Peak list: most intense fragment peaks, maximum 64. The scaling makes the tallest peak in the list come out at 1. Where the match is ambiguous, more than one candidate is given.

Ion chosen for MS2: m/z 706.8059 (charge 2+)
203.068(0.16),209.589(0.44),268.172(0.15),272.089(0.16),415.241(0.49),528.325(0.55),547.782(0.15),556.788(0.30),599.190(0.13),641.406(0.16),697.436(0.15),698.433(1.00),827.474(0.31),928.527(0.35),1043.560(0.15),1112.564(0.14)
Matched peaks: {"268.172": "y2", "415.241": "y3", "528.325": "y4", "641.406": "y5", "698.433": "y6", "827.474": "y7", "928.527": "y8", "1043.560": "y9", "203.068": "b2", "1112.564": "y10-H3PO4", "556.788": "y10-H3PO4^2", "272.089": "b3-H3PO4"}
Best hit: SDS(ph)DTEGLLFSR(+6)
P(correct): 98%
Runners-up: none
Modifications: phosphorylation on S3 and a heavy SILAC label on R12; Chemical formula: C49[13C]6H88N15O26P; Calculated mass: 1411.5964 Da; Intensity explained: 82%; Backbone bonds with an ion: 9 of 11; Protein match: Band 4.1-like protein 1 (EPB41L1, Q9H4G0); Protein positions: 648-659; Order not fixed by the main ion series: S1-D2, S11-R12

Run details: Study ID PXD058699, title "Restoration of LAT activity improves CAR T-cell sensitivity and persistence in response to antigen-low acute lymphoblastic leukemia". Taxon: Homo sapiens. Protease: trypsin. The data come from Q Exactive HF-X. The peak lists were processed by MaxQuant, which moves fragments of known charge to their 1+ m/z.